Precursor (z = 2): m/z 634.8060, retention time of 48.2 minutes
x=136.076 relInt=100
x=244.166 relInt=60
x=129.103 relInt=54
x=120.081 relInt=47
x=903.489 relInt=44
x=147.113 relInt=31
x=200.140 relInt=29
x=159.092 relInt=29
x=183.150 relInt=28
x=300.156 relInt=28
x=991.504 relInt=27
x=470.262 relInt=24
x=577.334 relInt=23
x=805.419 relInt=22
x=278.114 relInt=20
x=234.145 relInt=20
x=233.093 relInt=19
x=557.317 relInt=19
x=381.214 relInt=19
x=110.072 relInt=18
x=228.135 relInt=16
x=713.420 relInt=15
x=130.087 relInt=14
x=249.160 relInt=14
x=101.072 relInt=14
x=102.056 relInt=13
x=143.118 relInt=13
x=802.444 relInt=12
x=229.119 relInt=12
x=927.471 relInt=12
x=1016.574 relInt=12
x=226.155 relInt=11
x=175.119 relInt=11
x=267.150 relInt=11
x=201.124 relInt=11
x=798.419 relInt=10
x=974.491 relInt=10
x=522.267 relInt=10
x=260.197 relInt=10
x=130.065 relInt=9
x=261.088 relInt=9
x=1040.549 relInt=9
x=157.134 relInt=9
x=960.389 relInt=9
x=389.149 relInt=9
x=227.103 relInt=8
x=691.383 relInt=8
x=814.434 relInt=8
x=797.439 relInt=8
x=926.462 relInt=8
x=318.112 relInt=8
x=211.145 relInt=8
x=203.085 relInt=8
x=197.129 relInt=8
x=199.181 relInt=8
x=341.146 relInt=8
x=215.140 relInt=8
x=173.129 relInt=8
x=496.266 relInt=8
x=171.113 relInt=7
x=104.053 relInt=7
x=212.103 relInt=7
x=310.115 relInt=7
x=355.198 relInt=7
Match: YNWNNPVFSK - confident, 99%
Mods: none
Molecular formula: C60H81N15O16
Precursor error: -0.9 ppm
Bond coverage: 7 of 9
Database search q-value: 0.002
Stretches of unproven order: Y1-N2, P6-V7
Assigned peaks:
imm F: 120.081
y1-H2O: 129.103
y1-NH3: 130.087
imm Y: 136.076
y1: 147.113
imm W: 159.092
y2: 234.145
b2-NH3: 261.088
b2: 278.114
y3: 381.214
y5: 577.334
y6: 691.383
y7: 805.419
y8: 991.504

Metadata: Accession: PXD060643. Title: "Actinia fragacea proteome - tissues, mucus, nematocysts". Source species: Actinia fragacea. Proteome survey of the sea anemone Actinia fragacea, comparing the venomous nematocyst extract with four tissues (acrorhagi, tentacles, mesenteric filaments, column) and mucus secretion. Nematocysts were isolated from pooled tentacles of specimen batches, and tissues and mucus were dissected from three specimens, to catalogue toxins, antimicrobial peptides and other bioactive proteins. The sample: extract: SDT buffer protein extract, trypsin digest. Proteolysis was carried out with trypsin. The instrument was Q Exactive HF, and the fragmentation method was HCD.